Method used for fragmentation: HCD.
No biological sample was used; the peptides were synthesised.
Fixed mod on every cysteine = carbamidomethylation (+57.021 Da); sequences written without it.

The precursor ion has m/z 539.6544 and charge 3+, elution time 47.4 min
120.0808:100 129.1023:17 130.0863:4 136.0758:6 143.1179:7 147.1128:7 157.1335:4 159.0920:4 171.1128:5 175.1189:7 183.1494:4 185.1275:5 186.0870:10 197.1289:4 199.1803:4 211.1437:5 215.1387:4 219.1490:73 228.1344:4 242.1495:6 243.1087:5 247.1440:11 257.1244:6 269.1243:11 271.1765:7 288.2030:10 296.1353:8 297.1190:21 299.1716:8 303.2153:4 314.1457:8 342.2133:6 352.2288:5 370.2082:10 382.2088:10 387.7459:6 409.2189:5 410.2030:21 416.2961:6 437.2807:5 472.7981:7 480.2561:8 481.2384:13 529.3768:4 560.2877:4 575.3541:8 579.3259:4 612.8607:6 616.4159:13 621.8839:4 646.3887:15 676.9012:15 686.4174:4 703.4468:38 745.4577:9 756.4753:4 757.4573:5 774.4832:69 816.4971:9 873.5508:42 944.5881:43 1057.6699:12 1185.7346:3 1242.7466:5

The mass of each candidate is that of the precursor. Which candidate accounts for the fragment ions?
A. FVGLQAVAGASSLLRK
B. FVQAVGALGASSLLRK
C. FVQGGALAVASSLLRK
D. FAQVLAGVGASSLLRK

Answer: C
Matched b and y ions by option: 10 for A, 14 for B, 19 for C and 9 for D.

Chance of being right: 0.99
What each peak is:
* 147.1128 = y1+
* 303.2153 = y2+
* 416.2961 = y3+
* 529.3768 = y4+
* 616.4159 = y5+
* 703.4468 = y6+
* 352.2288 = y6++
* 774.4832 = y7+
* 387.7459 = y7++
* 873.5508 = y8+
* 437.2807 = y8++
* 944.5881 = y9+
* 472.7981 = y9++
* 1057.6699 = y10+
* 1185.7346 = y12+
* 1242.7466 = y13+
* 621.8839 = y13++
* 247.1440 = b2+
* 560.2877 = b6+
* 129.1023 = y1-H2O+
* 130.0863 = y1-NH3+
* 686.4174 = y6-NH3+
* 756.4753 = y7-H2O+
* 757.4573 = y7-NH3+
* 676.9012 = y14-H2O++
* 219.1490 = a2+
* 143.1179 = int(AV-CO)
* 157.1335 = int(AL-CO)
* 171.1128 = int(AV)
* 185.1275 = int(AL)
* 186.0870 = int(QG)
* 228.1344 = int(VQ)
* 242.1495 = int(GAL)
* 243.1087 = int(QGG)
* 299.1716 = int(GGAL)
* 314.1457 = int(QGGA)
* 120.0808 = imm F